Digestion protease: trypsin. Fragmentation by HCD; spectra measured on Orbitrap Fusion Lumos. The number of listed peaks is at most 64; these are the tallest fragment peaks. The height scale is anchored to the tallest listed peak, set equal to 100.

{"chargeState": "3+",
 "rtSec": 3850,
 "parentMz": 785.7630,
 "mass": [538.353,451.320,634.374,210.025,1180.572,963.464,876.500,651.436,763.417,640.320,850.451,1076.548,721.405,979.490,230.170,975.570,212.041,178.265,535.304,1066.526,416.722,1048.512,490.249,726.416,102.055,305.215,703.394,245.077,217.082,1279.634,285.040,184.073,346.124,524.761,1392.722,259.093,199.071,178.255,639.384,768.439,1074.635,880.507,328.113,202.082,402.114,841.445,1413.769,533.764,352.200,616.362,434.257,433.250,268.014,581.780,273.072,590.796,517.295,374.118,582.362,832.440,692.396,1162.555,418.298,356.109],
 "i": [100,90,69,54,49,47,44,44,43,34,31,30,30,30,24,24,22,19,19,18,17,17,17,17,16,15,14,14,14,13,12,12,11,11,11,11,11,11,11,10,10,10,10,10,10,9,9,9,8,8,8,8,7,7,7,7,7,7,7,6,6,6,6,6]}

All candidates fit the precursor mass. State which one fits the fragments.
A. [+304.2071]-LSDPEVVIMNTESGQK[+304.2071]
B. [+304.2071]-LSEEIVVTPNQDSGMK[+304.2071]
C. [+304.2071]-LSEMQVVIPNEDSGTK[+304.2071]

B fits best. Matched b and y ions by option: 2 for A, 12 for B and 3 for C.

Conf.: 0.99
Explained peaks:
- E immonium, 102.055
- tag ion, 305.215
- SEE-H2O internal, 328.113
- SEE internal, 346.124
- b1, 418.298
- y1, 451.320
- y7-NH3^2+, 533.764
- y2, 582.362
- y8^2+, 590.796
- b3-H2O, 616.362
- b3, 634.374
- y3, 639.384
- y4, 726.416
- b4, 763.417
- y5, 841.445
- b5, 876.500
- b6, 975.570
- y7-NH3, 1066.526
- b7, 1074.635